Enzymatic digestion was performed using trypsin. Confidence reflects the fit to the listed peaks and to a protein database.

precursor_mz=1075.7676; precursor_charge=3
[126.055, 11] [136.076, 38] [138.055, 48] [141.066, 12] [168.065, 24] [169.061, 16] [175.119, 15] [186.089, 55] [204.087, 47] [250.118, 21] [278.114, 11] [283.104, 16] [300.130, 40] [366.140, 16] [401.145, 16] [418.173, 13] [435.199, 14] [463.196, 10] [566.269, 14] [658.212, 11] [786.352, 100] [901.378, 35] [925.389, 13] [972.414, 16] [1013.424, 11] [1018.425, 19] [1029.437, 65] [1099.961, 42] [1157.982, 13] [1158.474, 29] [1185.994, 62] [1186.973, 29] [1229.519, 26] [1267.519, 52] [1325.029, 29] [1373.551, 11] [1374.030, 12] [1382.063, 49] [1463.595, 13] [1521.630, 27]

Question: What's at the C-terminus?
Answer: Residue: arginine (R).

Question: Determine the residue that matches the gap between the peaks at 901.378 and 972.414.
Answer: Gap of 71.036 observed, consistent with residue mass 71.037 for alanine (A).

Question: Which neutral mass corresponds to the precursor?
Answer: Computed: 3224.281 Da. Method: (m/z − 1.00728) × 3.

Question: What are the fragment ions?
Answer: y1 +R at 175.119; y4 +NYN at 566.269; y6 +GY at 786.352; y7 +D at 901.378; y8 +A at 972.414; y9 +G at 1029.437; y10 +E at 1158.474; y11 +A at 1229.519; y13 +YE at 1521.630; y16++ +RGD at 925.389; y17++ +W at 1018.425; y18++ +Y at 1099.961; y20++ +GD at 1185.994; y21++ +Y at 1267.519; y22++ +D at 1325.029; y23++ +N at 1382.063; y24++ +Y at 1463.595; b2 +AN at 186.089; b3 +N at 300.130; b4 +Y at 463.196; y3-NH3 at 435.199; y23-NH3++ at 1373.551; b2-NH3 at 169.061; b3-NH3 at 283.104; int(NY-CO) at 250.118; int(NY) at 278.114; Y immonium at 136.076

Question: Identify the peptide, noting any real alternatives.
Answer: ANNYNDYGDYWRGDYEAEGADGYNYNR - 0.99

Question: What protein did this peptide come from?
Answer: Angiotensin-converting enzyme 2 (Ace2, Q8R0I0), residues 193 to 219.